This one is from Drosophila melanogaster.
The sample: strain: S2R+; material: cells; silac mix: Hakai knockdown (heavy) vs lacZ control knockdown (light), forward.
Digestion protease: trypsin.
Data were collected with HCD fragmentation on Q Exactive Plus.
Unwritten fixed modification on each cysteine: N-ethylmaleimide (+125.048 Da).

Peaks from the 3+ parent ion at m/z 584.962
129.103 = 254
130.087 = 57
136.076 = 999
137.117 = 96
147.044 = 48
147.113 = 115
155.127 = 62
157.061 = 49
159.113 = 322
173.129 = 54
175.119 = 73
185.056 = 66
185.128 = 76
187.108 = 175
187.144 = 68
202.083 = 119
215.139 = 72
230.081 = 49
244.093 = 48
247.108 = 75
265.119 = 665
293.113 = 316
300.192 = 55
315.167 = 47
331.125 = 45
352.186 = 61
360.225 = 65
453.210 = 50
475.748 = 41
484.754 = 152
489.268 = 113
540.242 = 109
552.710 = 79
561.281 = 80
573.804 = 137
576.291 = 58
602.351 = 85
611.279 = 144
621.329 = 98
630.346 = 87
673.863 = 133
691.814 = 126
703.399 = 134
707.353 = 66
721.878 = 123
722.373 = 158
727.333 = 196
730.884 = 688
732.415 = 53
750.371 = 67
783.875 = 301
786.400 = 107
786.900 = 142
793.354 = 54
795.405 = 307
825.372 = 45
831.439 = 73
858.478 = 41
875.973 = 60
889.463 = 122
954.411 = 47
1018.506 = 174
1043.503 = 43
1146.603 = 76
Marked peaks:
mz,ion
129.103,y1-H2O
130.087,y1-NH3
136.076,Imm-Y
147.113,y1
187.144,TL-CO internal
202.083,NS internal
215.139,TL internal
244.093,EN internal
265.119,a2
293.113,b2
315.167,NSL internal
331.125,ENS internal
360.225,y3
489.268,y4
573.804,y10²⁺
602.351,y5
630.346,y11²⁺
673.863,y12²⁺
703.399,y6
721.878,y13-H2O²⁺
722.373,y13-NH3²⁺
730.884,y13²⁺
786.400,y14-H2O²⁺
786.900,y14-H2O²⁺ 13C
795.405,y14²⁺
889.463,y8
1018.506,y9
1146.603,y10
Proposed peptide: YENSLKEGETLENVK - 99%
Mods: none
Monoisotopic mass: 1751.8578 Da
Bond coverage: 12 of 14
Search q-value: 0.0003